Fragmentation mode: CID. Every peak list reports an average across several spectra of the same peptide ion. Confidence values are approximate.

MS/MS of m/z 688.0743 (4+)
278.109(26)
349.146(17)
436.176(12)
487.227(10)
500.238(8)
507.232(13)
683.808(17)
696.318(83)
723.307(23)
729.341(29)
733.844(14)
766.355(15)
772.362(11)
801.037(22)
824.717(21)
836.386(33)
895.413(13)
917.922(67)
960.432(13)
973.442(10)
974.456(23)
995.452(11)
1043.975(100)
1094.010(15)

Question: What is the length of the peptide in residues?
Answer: 24 residues.

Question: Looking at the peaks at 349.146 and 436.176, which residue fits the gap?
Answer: The distance between the peaks is 87.030, which fits the residue mass of serine (S), 87.032.

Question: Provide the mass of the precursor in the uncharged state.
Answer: Neutral mass = 4 × (m/z − 1.00728) = 2748.268 Da.

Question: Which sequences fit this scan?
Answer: YNASQVPAEWHGWLHHITDSTGDK (high)

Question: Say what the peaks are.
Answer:
- y5, 507.232
- y7, 723.307
- y8, 836.386
- y9, 973.442
- y9++, 487.227
- y13++, 733.844
- y15++, 895.413
- y17++, 995.452
- y18++, 1043.975
- y18+++, 696.318
- y19+++, 729.341
- y21+++, 801.037
- y22+++, 824.717
- b2, 278.109
- b3, 349.146
- b4, 436.176
- b9, 960.432
- prec-NH3++++, 683.808